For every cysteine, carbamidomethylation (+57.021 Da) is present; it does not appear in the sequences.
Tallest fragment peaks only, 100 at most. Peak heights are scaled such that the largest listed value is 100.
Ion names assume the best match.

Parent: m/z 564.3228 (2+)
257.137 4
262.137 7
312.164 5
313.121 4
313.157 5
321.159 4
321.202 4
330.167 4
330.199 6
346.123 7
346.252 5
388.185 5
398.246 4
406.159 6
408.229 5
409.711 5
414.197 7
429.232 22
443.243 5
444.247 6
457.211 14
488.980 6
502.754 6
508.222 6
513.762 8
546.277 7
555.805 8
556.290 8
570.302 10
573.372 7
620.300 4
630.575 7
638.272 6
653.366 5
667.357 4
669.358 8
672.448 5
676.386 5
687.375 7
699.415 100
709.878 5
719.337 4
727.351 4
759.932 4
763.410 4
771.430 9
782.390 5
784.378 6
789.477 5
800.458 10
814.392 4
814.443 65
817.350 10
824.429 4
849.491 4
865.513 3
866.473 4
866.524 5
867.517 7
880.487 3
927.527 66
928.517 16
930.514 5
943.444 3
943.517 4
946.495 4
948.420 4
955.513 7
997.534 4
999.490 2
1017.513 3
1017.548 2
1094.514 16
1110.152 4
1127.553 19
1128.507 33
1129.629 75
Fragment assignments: 429.232: b(4); 555.805: p-NH3 2+; 699.415: y(6); 814.443: y(7); 927.527: y(8)
What it could be:
* SLLDPK(hib)AAAR (prob. 30%)
Precursor neutral mass: 1126.631 Da

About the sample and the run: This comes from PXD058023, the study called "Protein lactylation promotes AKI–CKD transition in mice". The sample was obtained from Mus musculus. Conditions of this sample: material: kidney. Peptides were produced with trypsin as the protease. The measurements were made on timsTOF Pro. Processing: isotope clusters collapsed and converted to charge 1; other peaks left as measured.